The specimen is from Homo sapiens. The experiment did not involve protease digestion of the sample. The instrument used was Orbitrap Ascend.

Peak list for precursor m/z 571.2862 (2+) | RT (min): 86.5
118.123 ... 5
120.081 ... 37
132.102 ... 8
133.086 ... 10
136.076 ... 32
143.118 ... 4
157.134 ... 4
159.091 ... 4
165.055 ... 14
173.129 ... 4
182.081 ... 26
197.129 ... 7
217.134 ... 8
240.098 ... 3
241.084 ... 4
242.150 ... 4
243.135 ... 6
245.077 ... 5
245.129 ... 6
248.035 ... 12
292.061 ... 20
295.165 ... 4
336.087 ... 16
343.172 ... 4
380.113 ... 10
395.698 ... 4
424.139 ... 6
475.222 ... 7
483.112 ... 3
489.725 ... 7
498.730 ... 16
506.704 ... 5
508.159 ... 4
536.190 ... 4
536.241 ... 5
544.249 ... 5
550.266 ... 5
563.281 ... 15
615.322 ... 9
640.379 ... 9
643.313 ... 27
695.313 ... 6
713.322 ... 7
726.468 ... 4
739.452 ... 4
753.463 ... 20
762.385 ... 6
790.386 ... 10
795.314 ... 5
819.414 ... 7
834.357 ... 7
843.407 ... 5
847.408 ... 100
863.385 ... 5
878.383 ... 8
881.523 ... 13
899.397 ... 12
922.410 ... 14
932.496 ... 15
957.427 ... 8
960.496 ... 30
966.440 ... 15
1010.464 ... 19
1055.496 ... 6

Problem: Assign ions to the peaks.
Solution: [(120.081, "imm F"), (136.076, "imm Y"), (182.081, "y1"), (295.165, "y2"), (343.172, "b3"), (395.698, "b7^2+"), (544.249, "b5"), (615.322, "a6"), (643.313, "b6"), (790.386, "b7"), (819.414, "a8"), (847.408, "b8"), (932.496, "a9"), (960.496, "b9")]

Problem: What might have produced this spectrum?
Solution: RADNSVFGLY
Assignment confidence: 0.99

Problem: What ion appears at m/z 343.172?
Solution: The ion b3 accounts for m/z 343.172: the first 3 residues (RAD), charge 1+.

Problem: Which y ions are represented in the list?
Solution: y1 and y2.

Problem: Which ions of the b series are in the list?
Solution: b3, b5, b6, b7, b8 and b9.